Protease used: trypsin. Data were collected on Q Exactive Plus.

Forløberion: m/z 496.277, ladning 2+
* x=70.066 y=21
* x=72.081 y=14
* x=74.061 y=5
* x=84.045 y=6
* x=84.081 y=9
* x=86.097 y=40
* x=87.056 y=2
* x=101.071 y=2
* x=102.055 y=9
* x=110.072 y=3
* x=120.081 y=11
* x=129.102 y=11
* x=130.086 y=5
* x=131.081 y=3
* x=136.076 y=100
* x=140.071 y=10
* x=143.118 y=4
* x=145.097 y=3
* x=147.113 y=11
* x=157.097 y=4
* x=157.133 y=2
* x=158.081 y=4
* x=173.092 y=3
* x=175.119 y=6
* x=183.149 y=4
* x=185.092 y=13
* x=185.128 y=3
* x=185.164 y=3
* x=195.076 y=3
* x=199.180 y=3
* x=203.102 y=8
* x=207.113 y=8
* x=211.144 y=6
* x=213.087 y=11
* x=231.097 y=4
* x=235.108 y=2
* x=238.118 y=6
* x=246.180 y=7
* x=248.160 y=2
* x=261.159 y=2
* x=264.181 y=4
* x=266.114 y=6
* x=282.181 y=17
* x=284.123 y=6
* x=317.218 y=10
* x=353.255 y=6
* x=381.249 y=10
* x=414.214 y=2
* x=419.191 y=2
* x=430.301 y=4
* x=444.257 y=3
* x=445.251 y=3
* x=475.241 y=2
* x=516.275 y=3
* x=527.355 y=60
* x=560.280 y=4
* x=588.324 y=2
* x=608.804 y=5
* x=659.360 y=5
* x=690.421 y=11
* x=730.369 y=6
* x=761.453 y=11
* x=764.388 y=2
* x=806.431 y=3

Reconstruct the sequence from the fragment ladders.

The 2+ precursor at m/z 496.277 corresponds to a neutral mass of 990.539 Da.

y series read C-terminus first; origin at water plus a proton (19.018):
y1 147.113: +128.095 = K
y2 246.180: +99.067 = V
y3 317.218: +71.038 = A
y4 430.301: +113.083 = L/I
y5 527.355: +97.054 = P
y6 690.421: +163.066 = Y
y7 761.453: +71.032 = A
Step from the last y ion to MH+: 230.09 = a gap that fits E + T, or M + V (order open)

Sequence with mass gaps: [gap 230.09]AYPLAVK. Mass does not tell L from I, so L stands for either.

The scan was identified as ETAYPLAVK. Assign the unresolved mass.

ET weighs 230.090, for the gap of 230.09.
The peptide's calculated mass is 990.539 Da.

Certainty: almost certain, 99%
Peak identities: [(136.076, "imm. Y"), (527.355, "y5"), (86.097, "imm. L/I"), (70.066, "imm. P"), (282.181, "internal-PLA"), (72.081, "imm. V"), (147.113, "y1"), (129.102, "y1-H2O"), (761.453, "y7"), (690.421, "y6"), (213.087, "b2-H2O"), (317.218, "y3"), (381.249, "internal-PLAV"), (84.081, "imm. K-NH3"), (102.055, "a1"), (203.102, "a2"), (207.113, "internal-AY-CO"), (246.180, "y2"), (211.144, "internal-PL"), (284.123, "b3-H2O"), (84.045, "imm. E-H2O"), (130.086, "y1-NH3"), (74.061, "imm. T"), (183.149, "internal-PL-CO"), (430.301, "y4"), (264.181, "y5 2+"), (231.097, "b2"), (173.092, "internal-TA"), (185.128, "internal-LA"), (145.097, "internal-TA-CO"), (235.108, "internal-AY"), (157.133, "internal-LA-CO")]